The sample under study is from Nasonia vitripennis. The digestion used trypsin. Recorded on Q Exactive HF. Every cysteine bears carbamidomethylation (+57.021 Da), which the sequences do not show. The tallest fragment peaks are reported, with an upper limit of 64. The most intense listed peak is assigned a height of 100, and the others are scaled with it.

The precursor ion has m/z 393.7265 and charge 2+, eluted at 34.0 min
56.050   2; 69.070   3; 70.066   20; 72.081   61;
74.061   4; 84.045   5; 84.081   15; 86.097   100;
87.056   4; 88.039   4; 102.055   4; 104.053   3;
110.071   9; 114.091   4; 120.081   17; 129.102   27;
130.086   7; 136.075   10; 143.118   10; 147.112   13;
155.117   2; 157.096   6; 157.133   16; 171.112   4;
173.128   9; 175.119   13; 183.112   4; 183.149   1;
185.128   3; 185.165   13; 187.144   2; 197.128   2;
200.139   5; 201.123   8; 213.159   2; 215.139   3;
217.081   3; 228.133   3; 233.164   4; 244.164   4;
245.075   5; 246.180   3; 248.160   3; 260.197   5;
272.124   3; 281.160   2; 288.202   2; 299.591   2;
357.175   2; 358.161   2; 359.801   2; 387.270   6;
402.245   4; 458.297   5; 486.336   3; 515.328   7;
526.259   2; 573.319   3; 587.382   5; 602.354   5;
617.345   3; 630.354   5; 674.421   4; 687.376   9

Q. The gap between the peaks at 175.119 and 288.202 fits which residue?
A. Observed 113.083, residue mass 113.084, matched to leucine or isoleucine (L/I).

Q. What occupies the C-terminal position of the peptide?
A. Arginine, written R.

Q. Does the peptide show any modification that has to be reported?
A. Modifications to report: none.

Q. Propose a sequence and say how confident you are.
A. {"VGDLNLR": 0.99}

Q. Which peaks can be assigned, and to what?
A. y1 +R 175.119 | y2 +L 288.202 | y3 +N 402.245 | y4 +L 515.328 | y5 +D 630.354 | y6 +G 687.376 | b2 +VG 157.096 | b3 +D 272.124 | a2 129.102 | int. LN-CO 200.139 | int. LN 228.133 | imm. V 72.081 | imm. L/I 86.097 | imm. N 87.056 | imm. D 88.039

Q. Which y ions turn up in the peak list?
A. y1, y2, y3, y4, y5 and y6.

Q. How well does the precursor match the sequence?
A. Referenced to the computed m/z of 393.7271, the error is -1.4 ppm.

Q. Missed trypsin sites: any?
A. The peptide contains none.

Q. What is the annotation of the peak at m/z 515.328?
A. The signal at m/z 515.328 corresponds to y4, namely the last 4 residues (LNLR), charge 1+.